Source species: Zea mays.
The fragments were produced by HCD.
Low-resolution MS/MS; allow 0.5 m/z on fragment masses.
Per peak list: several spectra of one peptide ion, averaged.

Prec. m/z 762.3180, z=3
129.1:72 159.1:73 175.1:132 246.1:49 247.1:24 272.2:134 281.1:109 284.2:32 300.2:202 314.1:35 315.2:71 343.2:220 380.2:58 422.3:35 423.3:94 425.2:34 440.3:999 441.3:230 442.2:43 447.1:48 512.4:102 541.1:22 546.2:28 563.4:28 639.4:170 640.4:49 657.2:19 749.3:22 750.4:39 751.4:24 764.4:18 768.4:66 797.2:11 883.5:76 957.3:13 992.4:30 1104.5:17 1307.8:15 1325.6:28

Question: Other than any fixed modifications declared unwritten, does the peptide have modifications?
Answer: Yes. Present: phosphorylation on S9.

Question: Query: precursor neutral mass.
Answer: 2283.932 Da, from (m/z − 1.00728) × 3.

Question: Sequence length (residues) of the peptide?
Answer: Residue count: 19.

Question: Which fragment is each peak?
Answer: 175.1 is y1; 246.1 is y2; 343.2 is y3; 440.3 is y4; 639.4 is y6; 768.4 is y7; 883.5 is y8; 300.2 is b2; 422.3 is y4-H2O; 423.3 is y4-NH3; 1325.6 is y12-H3PO4; 272.2 is a2; 563.4 is a4; 159.1 is immonium W; 441.3 is y4 13C; 640.4 is y6 13C

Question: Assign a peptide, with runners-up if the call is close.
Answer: IWQYGDVES[Phospho]DEDEQAPPAR (90%) or IWQY[Phospho]GDVESDEDEQAPPAR (10%)

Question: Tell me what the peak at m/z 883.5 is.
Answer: m/z 883.5 is assigned as y8, that is, the last 8 residues (DEQAPPAR), charge 1+.

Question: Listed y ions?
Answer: y1, y2, y3, y4, y6, y7 and y8.